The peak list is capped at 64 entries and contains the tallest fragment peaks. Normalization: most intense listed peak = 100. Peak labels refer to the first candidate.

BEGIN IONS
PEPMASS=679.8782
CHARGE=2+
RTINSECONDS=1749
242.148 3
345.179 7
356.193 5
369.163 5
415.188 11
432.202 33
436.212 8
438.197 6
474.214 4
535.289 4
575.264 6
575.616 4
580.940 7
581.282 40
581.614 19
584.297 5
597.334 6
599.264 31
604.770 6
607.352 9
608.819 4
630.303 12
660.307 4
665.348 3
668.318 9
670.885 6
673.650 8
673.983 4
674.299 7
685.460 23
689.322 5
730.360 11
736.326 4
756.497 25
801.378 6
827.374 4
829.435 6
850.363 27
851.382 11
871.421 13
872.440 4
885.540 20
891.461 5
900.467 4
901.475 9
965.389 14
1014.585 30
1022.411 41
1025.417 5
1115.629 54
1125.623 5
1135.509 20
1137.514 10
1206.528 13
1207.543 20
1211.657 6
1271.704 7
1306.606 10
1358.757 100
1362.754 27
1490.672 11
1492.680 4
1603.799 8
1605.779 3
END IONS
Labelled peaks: 685.460 -> y6; 756.497 -> y7; 885.540 -> y8; 1014.585 -> y9; 1115.629 -> y10; 345.179 -> b4; 474.214 -> b5; 674.299 -> b7; 1125.623 -> b11; 1358.757 -> parent
Best candidate: SGVTEEAPLKLSK
ID confidence: 99%
Molecular formula: C59H103N15O21; Theoretical neutral mass: 1357.7453 Da; Precursor error: -2.5 ppm; Matched intensity: 33%; Backbone bonds with an ion: 6 of 12; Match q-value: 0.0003; Protein: Alpha-1-antitrypsin (SERPINA1, P01009); Protein's organism: Homo sapiens; Specificity: one end was not made by the enzyme; Residues whose order the peaks leave open: S1-V3, P8-L11, S12-K13

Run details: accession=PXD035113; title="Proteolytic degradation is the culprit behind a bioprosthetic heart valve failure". The biological material was derived from Homo sapiens. Digest: trypsin. Instrument = maXis.